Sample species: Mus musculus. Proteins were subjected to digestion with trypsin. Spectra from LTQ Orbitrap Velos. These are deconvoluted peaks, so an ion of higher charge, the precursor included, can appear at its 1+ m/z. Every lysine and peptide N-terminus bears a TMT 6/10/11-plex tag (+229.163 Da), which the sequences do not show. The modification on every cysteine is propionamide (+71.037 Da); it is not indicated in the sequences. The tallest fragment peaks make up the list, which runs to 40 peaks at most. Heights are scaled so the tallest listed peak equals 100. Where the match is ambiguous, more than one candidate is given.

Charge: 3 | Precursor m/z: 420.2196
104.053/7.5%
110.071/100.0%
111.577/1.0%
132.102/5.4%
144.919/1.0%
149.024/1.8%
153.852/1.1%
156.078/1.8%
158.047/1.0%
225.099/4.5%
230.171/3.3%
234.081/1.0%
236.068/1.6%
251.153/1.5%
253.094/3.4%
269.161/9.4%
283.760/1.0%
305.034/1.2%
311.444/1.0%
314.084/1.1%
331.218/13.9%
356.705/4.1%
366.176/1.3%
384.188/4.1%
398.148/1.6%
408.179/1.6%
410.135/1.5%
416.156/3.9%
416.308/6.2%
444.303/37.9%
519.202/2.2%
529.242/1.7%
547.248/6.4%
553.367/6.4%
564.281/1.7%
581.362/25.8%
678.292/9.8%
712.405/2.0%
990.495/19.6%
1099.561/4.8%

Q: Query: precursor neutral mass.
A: 1257.637 Da, from (m/z − 1.00728) × 3.

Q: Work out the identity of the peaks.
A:
132.102: y1 +L
269.161: y2 +H
384.188: y3 +D
547.248: y4 +Y
678.292: y5 +M
408.179: y6(2+) +H
331.218: b1 +T
444.303: b2 +L
581.362: b3 +H
712.405: b4 +M
356.705: b4(2+)
990.495: b6 +YD
564.281: b7(2+) +H
251.153: y2-18
366.176: y3-18
529.242: y4-18
416.308: a2
553.367: a3
225.099: int(DH-28)
253.094: int(DH)
416.156: int(YDH)
104.053: immonium M
110.071: immonium H
230.171: tag ion

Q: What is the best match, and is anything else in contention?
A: {"TLHMYDHL": "very high, 99%"}

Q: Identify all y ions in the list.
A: y1, y2, y3, y4, y5 and y6.

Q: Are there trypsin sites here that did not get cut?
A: Missed cleavages: none.